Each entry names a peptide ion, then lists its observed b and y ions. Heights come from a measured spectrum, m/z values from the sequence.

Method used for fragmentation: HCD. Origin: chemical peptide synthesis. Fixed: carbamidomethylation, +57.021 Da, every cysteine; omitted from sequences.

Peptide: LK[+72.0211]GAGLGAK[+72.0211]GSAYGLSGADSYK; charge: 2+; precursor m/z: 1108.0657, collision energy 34
1) 147.113, 29 = y1
2) 310.176, 24 = y2
3) 314.207, 63 = b2
4) 371.229, 76 = b3
5) 397.208, 41 = y3
6) 442.266, 17 = b4
7) 499.287, 34 = b5
8) 512.235, 38 = y4
9) 583.272, 14 = y5
10) 612.372, 11 = b6
11) 640.294, 42 = y6
12) 727.326, 91 = y7
13) 740.430, 10 = b8
14) 840.410, 17 = y8
15) 897.431, 93 = y9
16) 1060.495, 62 = y10
17) 1131.532, 25 = y11
18) 1218.564, 28 = y12
19) 1275.585, 100 = y13
20) 1475.701, 38 = y14
21) 1546.738, 13 = y15
22) 1603.760, 46 = y16

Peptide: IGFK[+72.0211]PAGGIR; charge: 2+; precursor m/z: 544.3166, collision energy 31
1) 171.113, 6 = b2
2) 175.119, 6 = y1
3) 285.672, 3 = y6(2+)
4) 288.203, 1 = y2
5) 318.181, 4 = b3
6) 345.224, 1 = y3
7) 385.730, 11 = y7(2+)
8) 402.246, 5 = y4
9) 459.264, 4 = y8(2+)
10) 473.283, 3 = y5
11) 487.775, 1 = y9(2+)
12) 518.297, 4 = b4
13) 570.336, 100 = y6
14) 615.350, 1 = b5
15) 686.387, 1 = b6
16) 743.409, 1 = b7
17) 770.452, 13 = y7
18) 800.430, 1 = b8
19) 917.520, 4 = y8
20) 974.542, 13 = y9

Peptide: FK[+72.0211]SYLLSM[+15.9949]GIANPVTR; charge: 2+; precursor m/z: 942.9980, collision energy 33
1) 175.119, 73 = y1
2) 276.167, 22 = y2
3) 348.192, 100 = b2
4) 435.224, 70 = b3
5) 472.288, 77 = y4
6) 586.331, 35 = y5
7) 657.368, 61 = y6
8) 711.371, 14 = b5
9) 827.473, 74 = y8
10) 974.509, 34 = y9
11) 1061.541, 62 = y10
12) 1174.625, 47 = y11
13) 1287.709, 24 = y12
14) 1450.772, 16 = y13
15) 1537.804, 32 = y14

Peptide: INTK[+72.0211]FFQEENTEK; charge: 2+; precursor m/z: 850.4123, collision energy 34
1) 147.113, 12 = y1
2) 228.134, 40 = b2
3) 276.155, 6 = y2
4) 329.182, 15 = b3
5) 377.203, 10 = y3
6) 476.250, 2 = b7(2+)
7) 491.246, 26 = y4
8) 529.298, 4 = b4
9) 620.289, 23 = y5
10) 676.366, 1 = b5
11) 686.325, 2 = y10(2+)
12) 736.849, 2 = y11(2+)
13) 749.331, 35 = y6
14) 877.390, 27 = y7
15) 1024.458, 82 = y8
16) 1171.527, 100 = y9
17) 1209.579, 4 = b9
18) 1371.643, 19 = y10
19) 1472.690, 17 = y11
20) 1586.733, 3 = y12

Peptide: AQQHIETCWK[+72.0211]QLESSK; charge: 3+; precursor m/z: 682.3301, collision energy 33
1) 147.113, 74 = y1
2) 200.103, 15 = b2
3) 234.145, 33 = y2
4) 321.177, 69 = y3
5) 328.162, 4 = b3
6) 404.701, 5 = b7(2+)
7) 446.243, 9 = y7(2+)
8) 450.219, 47 = y4
9) 465.220, 35 = b4
10) 539.282, 4 = y8(2+)
11) 563.304, 68 = y5
12) 578.305, 49 = b5
13) 691.362, 100 = y6
14) 707.347, 52 = b6
15) 808.395, 36 = b7
16) 891.478, 88 = y7
17) 1077.557, 42 = y8

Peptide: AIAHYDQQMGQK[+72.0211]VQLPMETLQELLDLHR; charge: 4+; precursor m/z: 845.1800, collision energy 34
1) 175.119, 35 = y1
2) 185.128, 11 = b2
3) 312.178, 27 = y2
4) 393.224, 19 = b4
5) 400.190, 11 = b7(2+)
6) 425.262, 44 = y3
7) 464.220, 13 = b8(2+)
8) 512.283, 5 = y8(2+)
9) 529.740, 5 = b9(2+)
10) 532.280, 5 = y13(3+)
11) 540.289, 37 = y4
12) 556.288, 18 = b5
13) 653.373, 35 = y5
14) 671.315, 21 = b6
15) 722.338, 30 = b12(2+)
16) 749.390, 5 = y12(2+)
17) 766.457, 32 = y6
18) 771.872, 9 = b13(2+)
19) 797.917, 100 = y13(2+)
20) 799.373, 31 = b7
21) 828.407, 6 = b21(3+)
22) 854.459, 27 = y14(2+)
23) 892.443, 7 = b15(2+)
24) 895.500, 46 = y7
25) 918.488, 12 = y15(2+)
26) 927.432, 75 = b8
27) 968.022, 9 = y16(2+)
28) 1023.558, 66 = y8
29) 1058.472, 30 = b9
30) 1115.494, 24 = b10
31) 1136.642, 28 = y9
32) 1237.690, 43 = y10
33) 1243.552, 70 = b11
34) 1366.733, 22 = y11
35) 1443.669, 13 = b12
36) 1497.773, 16 = y12
37) 1542.737, 12 = b13
38) 1594.826, 91 = y13
39) 1707.910, 10 = y14

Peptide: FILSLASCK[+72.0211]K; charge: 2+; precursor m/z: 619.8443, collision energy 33
1) 147.113, 31 = y1
2) 261.160, 100 = b2
3) 347.229, 40 = y2
4) 374.244, 11 = b3
5) 461.276, 5 = b4

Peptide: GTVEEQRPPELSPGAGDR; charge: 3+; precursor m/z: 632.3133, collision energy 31
1) 159.076, 29 = b2
2) 175.119, 46 = y1
3) 258.145, 23 = b3
4) 286.643, 24 = y6(2+)
5) 330.159, 22 = y7(2+)
6) 347.167, 4 = y3
7) 418.204, 5 = y4
8) 475.226, 17 = y5
9) 499.749, 9 = y10(2+)
10) 548.275, 14 = y11(2+)
11) 572.279, 55 = y6
12) 626.326, 32 = y12(2+)
13) 659.311, 21 = y7
14) 690.355, 45 = y13(2+)
15) 754.876, 77 = y14(2+)
16) 772.395, 4 = y8
17) 800.390, 7 = b7
18) 803.397, 4 = b16(2+)
19) 819.398, 100 = y15(2+)
20) 868.932, 50 = y16(2+)
21) 901.437, 5 = y9
22) 919.456, 4 = y17(2+)
23) 998.490, 8 = y10
24) 1095.543, 16 = y11
25) 1236.622, 3 = b11
26) 1323.654, 5 = b12

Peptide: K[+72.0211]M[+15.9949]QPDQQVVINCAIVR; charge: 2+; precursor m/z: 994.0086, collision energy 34
1) 175.119, 40 = y1
2) 274.187, 18 = y2
3) 348.159, 100 = b2
4) 387.271, 9 = y3
5) 458.309, 12 = y4
6) 476.217, 46 = b3
7) 688.297, 6 = b5
8) 816.356, 8 = b6
9) 944.414, 4 = b7
10) 1043.483, 7 = b8
11) 1142.551, 5 = b9

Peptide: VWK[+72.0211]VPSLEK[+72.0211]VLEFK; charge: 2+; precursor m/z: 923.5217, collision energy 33
1) 147.113, 4 = y1
2) 286.155, 19 = b2
3) 294.181, 6 = y2
4) 423.224, 4 = y3
5) 486.271, 94 = b3
6) 536.308, 10 = y4
7) 585.340, 5 = b4
8) 631.356, 6 = y10(2+)
9) 635.376, 9 = y5
10) 835.492, 7 = y6
11) 850.469, 1 = b13(2+)
12) 964.535, 4 = y7
13) 1077.619, 3 = y8
14) 1164.651, 5 = y9
15) 1261.704, 100 = y10
16) 1360.772, 21 = y11
17) 1560.888, 6 = y12

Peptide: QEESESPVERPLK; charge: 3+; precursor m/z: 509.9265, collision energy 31
1) 147.113, 85 = y1
2) 257.179, 4 = y4(2+)
3) 258.108, 9 = b2
4) 260.197, 16 = y2
5) 321.700, 2 = y5(2+)
6) 357.250, 9 = y3
7) 387.151, 3 = b3
8) 419.761, 100 = y7(2+)
9) 463.277, 85 = y8(2+)
10) 513.351, 10 = y4
11) 527.798, 23 = y9(2+)
12) 571.314, 34 = y10(2+)
13) 635.836, 11 = y11(2+)
14) 642.393, 48 = y5
15) 691.333, 20 = b12(2+)
16) 700.357, 18 = y12(2+)
17) 741.462, 15 = y6
18) 838.515, 58 = y7
19) 886.379, 17 = b8
20) 925.547, 9 = y8

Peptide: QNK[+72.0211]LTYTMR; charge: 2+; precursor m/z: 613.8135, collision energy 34
1) 175.119, 25 = y1
2) 243.109, 8 = b2
3) 306.159, 9 = y2
4) 329.182, 1 = b5(2+)
5) 407.207, 23 = y3
6) 443.225, 10 = b3
7) 492.763, 1 = y7(2+)
8) 570.270, 37 = y4
9) 671.318, 100 = y5
10) 784.402, 68 = y6
11) 984.518, 37 = y7
12) 1098.561, 10 = y8

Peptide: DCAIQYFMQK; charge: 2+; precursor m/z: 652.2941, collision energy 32
1) 147.113, 83 = y1
2) 275.171, 35 = y2
3) 276.065, 93 = b2
4) 347.102, 100 = b3
5) 406.212, 44 = y3
6) 460.186, 13 = b4
7) 553.280, 33 = y4
8) 716.344, 21 = y5
9) 844.402, 17 = y6
10) 957.486, 32 = y7
11) 1028.523, 43 = y8